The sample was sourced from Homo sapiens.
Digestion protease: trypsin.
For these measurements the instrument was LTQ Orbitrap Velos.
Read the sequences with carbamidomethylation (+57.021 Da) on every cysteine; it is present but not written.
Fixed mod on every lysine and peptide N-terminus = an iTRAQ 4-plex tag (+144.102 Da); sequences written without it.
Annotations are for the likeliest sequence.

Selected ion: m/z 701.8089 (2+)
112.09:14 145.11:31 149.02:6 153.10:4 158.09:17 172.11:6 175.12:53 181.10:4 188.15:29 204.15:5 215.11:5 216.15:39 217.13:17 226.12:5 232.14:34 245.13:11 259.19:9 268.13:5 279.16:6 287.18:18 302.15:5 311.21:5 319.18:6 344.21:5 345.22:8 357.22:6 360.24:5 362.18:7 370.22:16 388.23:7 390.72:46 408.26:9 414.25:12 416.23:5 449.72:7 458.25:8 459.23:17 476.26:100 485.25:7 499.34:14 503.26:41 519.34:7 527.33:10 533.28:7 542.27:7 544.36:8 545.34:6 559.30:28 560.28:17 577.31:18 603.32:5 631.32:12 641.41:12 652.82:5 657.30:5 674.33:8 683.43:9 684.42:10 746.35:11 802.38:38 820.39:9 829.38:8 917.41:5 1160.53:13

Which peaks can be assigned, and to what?
476.26,y4
175.12,y1
503.26,b4
216.15,b1
802.38,y8-98
232.14,y2
145.11,whole tag
188.15,a1
559.30,y5-98
287.18,b2
217.13,int PF-28
560.28,b5
459.23,y4-17
158.09,y1-17
370.22,b3-18
112.09,imm. R-17
631.32,b6
746.35,b7
245.13,int PF
259.19,a2
829.38,b8-98
674.33,y6-98
458.25,y4-18
542.27,b5-18
485.25,b4-18
388.23,b3
362.18,y3-17
603.32,a6
302.15,int PFG
215.11,y2-17
360.24,a3
652.82,precursor-98^2
917.41,y9-98

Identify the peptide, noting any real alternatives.
AATDGADT[Phospho]PFGR
Confidence: 99%

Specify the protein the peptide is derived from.
RelA-associated inhibitor (PPP1R13L, Q8WUF5), residues 88 to 99.

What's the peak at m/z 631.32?
m/z 631.32 = b6; the first 6 residues (AATDGA), charge 1+.

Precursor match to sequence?
The calculated value is m/z 701.8097, and the resulting error is -1.1 ppm.